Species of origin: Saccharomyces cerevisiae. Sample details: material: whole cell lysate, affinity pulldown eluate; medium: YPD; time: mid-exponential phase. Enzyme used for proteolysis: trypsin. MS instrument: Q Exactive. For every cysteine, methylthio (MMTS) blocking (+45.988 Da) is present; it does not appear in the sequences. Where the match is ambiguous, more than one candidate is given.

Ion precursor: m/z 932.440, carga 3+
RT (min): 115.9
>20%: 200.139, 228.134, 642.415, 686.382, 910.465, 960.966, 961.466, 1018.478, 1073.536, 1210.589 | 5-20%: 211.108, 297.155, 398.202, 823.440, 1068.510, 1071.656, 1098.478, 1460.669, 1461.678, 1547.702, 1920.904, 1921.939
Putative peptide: NLSTMNVDPLYSSYHYSHPTLAER (0.90)
Bond coverage: 10 of 23 | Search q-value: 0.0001 | Neutral mass: 2794.298 Da
Fragment assignments: 686.382 is y6 | 823.440 is y7 | 910.465 is y8 | 1073.536 is y9 | 1210.589 is y10 | 1460.669 is y12 | 1547.702 is y13 | 1920.904 is y16 | 960.966 is y16++ | 1018.478 is y17++ | 228.134 is b2 | 211.108 is b2-NH3 | 297.155 is b3-H2O | 398.202 is b4-H2O | 1068.510 is b10-NH3 | 200.139 is a2 | 961.466 is y16++ iso1 | 1461.678 is y12 iso1